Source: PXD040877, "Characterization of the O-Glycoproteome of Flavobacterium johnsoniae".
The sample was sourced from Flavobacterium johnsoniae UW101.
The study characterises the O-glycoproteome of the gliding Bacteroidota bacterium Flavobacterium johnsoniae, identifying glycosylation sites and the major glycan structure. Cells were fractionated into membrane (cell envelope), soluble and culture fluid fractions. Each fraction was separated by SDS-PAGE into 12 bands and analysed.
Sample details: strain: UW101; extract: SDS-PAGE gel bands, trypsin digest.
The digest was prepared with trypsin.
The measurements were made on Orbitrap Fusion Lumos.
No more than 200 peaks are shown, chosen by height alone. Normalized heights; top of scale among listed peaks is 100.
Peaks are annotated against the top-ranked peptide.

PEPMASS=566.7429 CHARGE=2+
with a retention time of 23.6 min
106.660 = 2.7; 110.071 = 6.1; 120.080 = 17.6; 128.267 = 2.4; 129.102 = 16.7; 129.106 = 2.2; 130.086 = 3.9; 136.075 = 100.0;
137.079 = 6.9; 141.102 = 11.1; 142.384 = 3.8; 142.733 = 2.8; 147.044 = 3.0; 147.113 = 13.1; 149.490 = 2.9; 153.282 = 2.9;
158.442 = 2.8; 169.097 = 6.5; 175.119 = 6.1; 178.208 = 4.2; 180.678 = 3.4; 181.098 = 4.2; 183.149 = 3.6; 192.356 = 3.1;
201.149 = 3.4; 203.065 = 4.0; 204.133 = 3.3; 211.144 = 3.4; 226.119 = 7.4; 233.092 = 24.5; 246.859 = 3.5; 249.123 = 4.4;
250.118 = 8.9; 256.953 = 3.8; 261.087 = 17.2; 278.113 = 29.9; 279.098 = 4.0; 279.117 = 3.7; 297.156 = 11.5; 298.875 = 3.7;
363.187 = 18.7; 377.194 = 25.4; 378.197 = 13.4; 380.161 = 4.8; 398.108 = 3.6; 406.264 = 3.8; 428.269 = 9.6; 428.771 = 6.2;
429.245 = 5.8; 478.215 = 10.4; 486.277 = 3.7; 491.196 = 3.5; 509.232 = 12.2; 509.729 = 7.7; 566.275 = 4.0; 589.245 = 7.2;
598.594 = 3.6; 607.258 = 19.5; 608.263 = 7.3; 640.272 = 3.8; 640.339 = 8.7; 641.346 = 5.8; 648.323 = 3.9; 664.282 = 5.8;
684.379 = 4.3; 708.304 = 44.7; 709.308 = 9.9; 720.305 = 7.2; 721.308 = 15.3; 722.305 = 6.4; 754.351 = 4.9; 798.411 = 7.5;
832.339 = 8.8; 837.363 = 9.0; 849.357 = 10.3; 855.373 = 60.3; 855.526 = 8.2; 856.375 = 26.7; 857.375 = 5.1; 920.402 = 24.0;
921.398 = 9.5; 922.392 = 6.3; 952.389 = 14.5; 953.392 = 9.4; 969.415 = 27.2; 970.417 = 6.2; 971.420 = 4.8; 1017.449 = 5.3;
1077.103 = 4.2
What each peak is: 120.080 is immonium F, 129.102 is y1-H2O, 130.086 is y1-NH3, 136.075 is immonium Y, 137.079 is immonium Y 13C, 147.113 is y1, 203.065 is internal-DS, 249.123 is internal-FT, 250.118 is a2, 261.087 is b2-NH3, 278.113 is b2, 279.117 is b2 13C, 363.187 is y3, 478.215 is y4, 589.245 is y5-H2O, 607.258 is y5, 608.263 is y5 13C, 708.304 is y6, 709.308 is y6 13C, 837.363 is y7-H2O, 855.373 is y7, 856.375 is y7 13C, 857.375 is y7 13C2, 952.389 is y8-NH3, 953.392 is y8-NH3 13C, 969.415 is y8, 970.417 is y8 13C, 971.420 is y8 13C2
Leading candidate: YNFTEDSEK - 0.99
Theoretical neutral mass: 1131.4720 Da
Precursor mass error: -0.7 ppm
Matched intensity: 56%
Bonds covered: 7 of 8
Source protein: Hypothetical lipoprotein (Fjoh_1436, A5FJZ6)
Protein positions: 83-91
Measured neutral mass: 1131.471 Da